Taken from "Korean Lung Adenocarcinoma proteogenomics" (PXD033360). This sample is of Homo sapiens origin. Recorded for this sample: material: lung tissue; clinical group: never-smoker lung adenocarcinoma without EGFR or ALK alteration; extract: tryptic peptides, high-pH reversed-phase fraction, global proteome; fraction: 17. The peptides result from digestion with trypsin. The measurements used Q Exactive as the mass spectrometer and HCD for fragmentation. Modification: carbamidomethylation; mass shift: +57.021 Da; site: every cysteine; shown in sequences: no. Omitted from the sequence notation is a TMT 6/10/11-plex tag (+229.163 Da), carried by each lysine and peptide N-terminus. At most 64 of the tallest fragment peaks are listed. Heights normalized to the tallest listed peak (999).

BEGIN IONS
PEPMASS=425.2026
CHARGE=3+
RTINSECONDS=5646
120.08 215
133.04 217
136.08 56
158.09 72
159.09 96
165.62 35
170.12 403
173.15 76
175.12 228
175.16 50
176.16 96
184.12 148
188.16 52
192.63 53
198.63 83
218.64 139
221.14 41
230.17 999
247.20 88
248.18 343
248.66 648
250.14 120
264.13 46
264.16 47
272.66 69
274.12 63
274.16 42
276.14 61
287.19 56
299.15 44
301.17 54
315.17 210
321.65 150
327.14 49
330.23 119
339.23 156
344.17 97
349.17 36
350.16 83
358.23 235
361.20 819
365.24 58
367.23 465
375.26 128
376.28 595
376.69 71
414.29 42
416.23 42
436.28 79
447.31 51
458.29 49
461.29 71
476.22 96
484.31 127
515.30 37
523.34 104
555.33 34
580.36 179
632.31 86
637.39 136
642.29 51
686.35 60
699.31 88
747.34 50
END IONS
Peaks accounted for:
175.12	y1+
361.20	y2+
476.22	y3+
632.31	y5+
747.34	y6+
367.23	b1+
184.12	b1++
264.13	b2++
642.29	b3+
321.65	b3++
699.31	b4+
350.16	b4++
158.09	y1-NH3+
344.17	y2-NH3+
339.23	a1+
133.04	imm C(cam)
159.09	imm W
230.17	intact tag
Top hit: HCN(+0.98)GVDWR
Match probability: 99%
Other possibilities: none
Formula: C51[13C]4H81N16[15N]O16S | Calculated monoisotopic mass: 1272.5872 Da | Precursor error: -1.0 ppm | Matched intensity: 42% | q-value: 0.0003 | Order not fixed by the main ion series: none